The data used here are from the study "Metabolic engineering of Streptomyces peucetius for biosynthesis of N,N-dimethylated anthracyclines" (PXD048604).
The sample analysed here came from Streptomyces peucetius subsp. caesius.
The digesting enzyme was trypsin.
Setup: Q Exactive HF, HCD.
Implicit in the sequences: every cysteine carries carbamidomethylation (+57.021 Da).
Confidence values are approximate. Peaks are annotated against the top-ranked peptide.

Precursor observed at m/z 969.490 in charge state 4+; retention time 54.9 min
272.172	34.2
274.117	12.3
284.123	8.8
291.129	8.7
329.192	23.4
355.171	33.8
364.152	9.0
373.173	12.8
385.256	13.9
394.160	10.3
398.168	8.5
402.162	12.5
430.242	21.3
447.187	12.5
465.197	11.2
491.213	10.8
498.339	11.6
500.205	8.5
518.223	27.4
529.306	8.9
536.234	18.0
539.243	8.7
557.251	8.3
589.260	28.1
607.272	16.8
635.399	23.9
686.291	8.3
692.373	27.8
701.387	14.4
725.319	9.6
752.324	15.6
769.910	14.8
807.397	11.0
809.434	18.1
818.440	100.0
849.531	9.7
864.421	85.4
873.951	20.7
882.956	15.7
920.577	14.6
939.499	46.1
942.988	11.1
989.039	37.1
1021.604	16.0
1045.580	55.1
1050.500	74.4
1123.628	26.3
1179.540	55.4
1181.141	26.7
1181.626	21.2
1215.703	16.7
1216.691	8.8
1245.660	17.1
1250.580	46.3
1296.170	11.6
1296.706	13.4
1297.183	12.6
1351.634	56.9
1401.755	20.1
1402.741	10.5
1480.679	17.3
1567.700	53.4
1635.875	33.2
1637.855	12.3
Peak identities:
mz,ion
272.172,y2
364.152,internal-EYA
373.173,b4
385.256,y3
394.160,internal-TEY
398.168,internal-YAY
402.162,internal-TGDQ
465.197,internal-ATEY
498.339,y4
518.223,b5-H2O
536.234,b5
589.260,b6-H2O
607.272,b6
635.399,y5
692.373,y13-H2O^2
701.387,y13^2
752.324,b7-H2O
769.910,y14^2
809.434,y15-H2O^2
818.440,y15^2
849.531,y7
873.951,y16-H2O^2
882.956,y16^2
920.577,y8
939.499,y17^2
989.039,y18^2
1021.604,y9
1045.580,y19^2
1123.628,y21^2
1181.141,y22^2
1215.703,y11
1245.660,y23^2
1296.170,y24^2
1401.755,y13
1635.875,y15
Possible sequences:
1. AATEYAYLTGDQTEDGVLVLEPHGEGHTATIHLLPR, 99%
Calculated monoisotopic mass: 3873.9173 Da
Explained intensity: 54%
Bonds covered: 22 of 35
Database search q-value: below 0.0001
Order not shown by the fragments: A1-E4, Y7-Q12, G16-V17, G24-E25, G26-H27, T30-I31, P35-R36